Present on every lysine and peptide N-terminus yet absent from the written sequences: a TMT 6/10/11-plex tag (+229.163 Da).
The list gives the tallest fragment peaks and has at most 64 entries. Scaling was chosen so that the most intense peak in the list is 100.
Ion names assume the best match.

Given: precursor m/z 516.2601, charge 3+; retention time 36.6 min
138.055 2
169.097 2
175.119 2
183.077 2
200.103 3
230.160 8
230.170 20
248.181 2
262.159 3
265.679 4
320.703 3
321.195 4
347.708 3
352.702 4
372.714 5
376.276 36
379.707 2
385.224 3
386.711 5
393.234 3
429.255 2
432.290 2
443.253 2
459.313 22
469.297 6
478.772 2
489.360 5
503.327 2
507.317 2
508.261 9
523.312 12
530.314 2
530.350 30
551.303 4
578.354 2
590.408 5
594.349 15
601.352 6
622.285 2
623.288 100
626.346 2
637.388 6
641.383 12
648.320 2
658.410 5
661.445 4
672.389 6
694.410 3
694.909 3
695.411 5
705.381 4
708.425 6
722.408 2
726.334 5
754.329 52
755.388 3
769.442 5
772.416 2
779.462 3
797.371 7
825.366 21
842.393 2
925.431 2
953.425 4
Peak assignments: 376.28 y1 +K | 523.31 y2 +M[Oxidation] | 262.16 y2++ | 594.35 y3 +A | 722.41 y4 +Q | 393.23 b1 +Y | 508.26 b2 +D | 623.29 b3 +D | 754.33 b4 +M | 825.37 b5 +A | 953.43 b6 +Q | 459.31 y2-CH4SO | 230.16 y2-CH4SO++ | 530.35 y3-CH4SO | 658.41 y4-CH4SO | 705.38 y4-NH3 | 726.33 a4 | 797.37 a5 | 925.43 a6 | 200.10 int AQ | 230.17 intact tag
Peptide call: YDDMAQAM[Oxidation]K (0.99)
Modified residues: oxidation on M8
Chemical formula: C60[13C]8H109N13[15N]2O21S2
Monoisotopic mass: 1545.7573 Da
Mass error: +0.8 ppm
Explained intensity: 71%
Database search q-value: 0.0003
From protein: 14-3-3 protein zeta (14-3-3zeta, P29310)
Protein positions: 22-30
Taxon: Drosophila melanogaster
Measured neutral mass: 1545.758 Da
Order taken from the database: none

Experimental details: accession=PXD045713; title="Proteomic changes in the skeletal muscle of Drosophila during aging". The sample originates from Drosophila melanogaster. Sample conditions: run type: fraction series; strain: w1118; material: thorax (skeletal muscle), male; mixed conditions: age 1 week and 8 weeks; fraction: 14. The protease here was trypsin. Data were collected with HCD fragmentation on Orbitrap Fusion.